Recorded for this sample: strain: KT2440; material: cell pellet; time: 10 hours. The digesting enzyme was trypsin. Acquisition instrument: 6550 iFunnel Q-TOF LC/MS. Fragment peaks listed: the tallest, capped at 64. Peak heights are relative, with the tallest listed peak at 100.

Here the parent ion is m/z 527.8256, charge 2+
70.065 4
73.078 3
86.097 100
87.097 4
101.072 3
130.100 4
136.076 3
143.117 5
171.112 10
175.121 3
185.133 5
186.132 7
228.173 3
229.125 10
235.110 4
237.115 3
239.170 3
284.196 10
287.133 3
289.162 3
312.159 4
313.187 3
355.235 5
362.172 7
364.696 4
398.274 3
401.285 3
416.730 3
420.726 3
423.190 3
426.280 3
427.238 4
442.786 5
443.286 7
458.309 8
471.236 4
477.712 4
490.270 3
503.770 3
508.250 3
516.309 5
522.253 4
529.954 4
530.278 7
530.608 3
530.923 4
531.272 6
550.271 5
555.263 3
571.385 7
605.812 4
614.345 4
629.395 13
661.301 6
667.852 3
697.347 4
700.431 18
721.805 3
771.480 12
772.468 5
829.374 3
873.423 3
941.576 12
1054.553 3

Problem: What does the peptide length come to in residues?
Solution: Its length is 10 residues.

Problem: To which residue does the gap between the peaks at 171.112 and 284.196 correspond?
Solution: The residue mass of leucine or isoleucine (L/I) is 113.084, which matches the gap of 113.084.

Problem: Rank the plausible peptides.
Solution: IGIAALDLLR
Est. probability: 90%

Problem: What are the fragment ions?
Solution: 86.10 immonium L/I, 700.43 y6, 629.40 y5, 941.58 y9, 771.48 y7, 171.11 b2, 284.20 b3, 442.79 y8 2+, 355.24 b4, 143.12 a2, 516.31 y4, 313.19 int(GIAA), 175.12 y1, 401.29 y3